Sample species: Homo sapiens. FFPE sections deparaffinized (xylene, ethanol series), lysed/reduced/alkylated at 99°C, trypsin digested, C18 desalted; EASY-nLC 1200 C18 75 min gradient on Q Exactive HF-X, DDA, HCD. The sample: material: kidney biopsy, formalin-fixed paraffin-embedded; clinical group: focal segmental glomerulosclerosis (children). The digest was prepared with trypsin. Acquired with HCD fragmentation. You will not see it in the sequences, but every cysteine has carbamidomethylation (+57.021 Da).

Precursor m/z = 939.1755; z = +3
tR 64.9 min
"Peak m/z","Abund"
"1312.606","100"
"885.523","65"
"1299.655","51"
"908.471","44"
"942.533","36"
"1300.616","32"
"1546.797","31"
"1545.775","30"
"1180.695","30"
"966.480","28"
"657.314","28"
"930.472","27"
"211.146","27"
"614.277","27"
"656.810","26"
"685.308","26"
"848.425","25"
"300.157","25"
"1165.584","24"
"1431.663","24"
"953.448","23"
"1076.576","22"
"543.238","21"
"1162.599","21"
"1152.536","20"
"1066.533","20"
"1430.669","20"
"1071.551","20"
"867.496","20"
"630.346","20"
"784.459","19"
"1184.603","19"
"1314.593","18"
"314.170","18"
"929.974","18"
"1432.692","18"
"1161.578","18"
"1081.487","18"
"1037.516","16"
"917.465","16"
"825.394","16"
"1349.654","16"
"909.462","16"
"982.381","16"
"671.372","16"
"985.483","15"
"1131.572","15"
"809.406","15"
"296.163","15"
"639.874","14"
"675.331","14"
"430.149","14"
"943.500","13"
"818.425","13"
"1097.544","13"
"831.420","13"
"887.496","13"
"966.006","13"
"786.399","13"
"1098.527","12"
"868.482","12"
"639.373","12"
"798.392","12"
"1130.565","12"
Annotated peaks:
mz,ion
848.425,y7
985.483,y8
1312.606,y11
656.810,y11²⁺
818.425,y14²⁺
917.465,y16²⁺
966.006,y17²⁺
784.459,b7
885.523,b8
1180.695,b11
639.373,b12²⁺
831.420,y7-NH3
809.406,y14-H2O²⁺
908.471,y16-H2O²⁺
867.496,b8-H2O
868.482,b8-NH3
296.163,TPP internal
639.874,b12²⁺ M+1
657.314,y11²⁺ M+1
Candidate peptides:
1. K[Methyl]AGWTIITPPTPIIPDDHPLWMSSK [0.35]
Observed mass: 2814.505 Da